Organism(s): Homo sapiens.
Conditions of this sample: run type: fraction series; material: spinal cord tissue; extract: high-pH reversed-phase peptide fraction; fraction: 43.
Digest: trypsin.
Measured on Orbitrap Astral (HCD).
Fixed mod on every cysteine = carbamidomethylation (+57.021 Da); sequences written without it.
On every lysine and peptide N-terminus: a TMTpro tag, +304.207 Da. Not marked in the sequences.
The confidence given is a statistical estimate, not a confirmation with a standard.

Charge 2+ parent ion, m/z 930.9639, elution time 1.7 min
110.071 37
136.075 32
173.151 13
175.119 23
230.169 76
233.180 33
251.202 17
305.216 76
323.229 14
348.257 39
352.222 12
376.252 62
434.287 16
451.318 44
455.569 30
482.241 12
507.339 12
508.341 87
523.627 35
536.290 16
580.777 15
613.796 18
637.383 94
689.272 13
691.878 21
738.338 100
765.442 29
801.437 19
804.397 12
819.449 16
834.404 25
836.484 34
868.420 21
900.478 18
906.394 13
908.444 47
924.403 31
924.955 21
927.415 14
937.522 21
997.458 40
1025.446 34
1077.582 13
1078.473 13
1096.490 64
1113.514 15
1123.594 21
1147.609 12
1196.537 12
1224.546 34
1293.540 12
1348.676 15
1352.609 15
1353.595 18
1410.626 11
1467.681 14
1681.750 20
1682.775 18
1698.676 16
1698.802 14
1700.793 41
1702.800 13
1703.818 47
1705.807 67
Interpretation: ACSDEGTAQEGK [0.99]
Modified residues: only the fixed ones
Monoisotopic mass: 1859.9180 Da
Error: -2.6 ppm
Explained intensity: 50%
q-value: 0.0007
Protein match: MARCKS-related protein (MARCKSL1, P49006)
Residues: 133-144
Observed mass: 1859.913 Da
Peptide ends: one end was not made by the enzyme
Annotated peaks: 305.216 -> whole tag, 348.257 -> a1+, 376.252 -> b1+, 434.287 -> y1-NH3+, 451.318 -> y1+, 508.341 -> y2+, 536.290 -> b2+, 637.383 -> y3+, 738.338 -> b4+, 765.442 -> y4+, 819.449 -> y5-NH3+, 836.484 -> y5+, 906.394 -> b6-H2O+, 924.403 -> b6+, 937.522 -> y6+, 997.458 -> a7+, 1025.446 -> b7+, 1078.473 -> b8-H2O+, 1096.490 -> b8+, 1123.594 -> y8+, 1224.546 -> b9+, 1353.595 -> b10+, 1410.626 -> b11+, 1467.681 -> y11-H2O+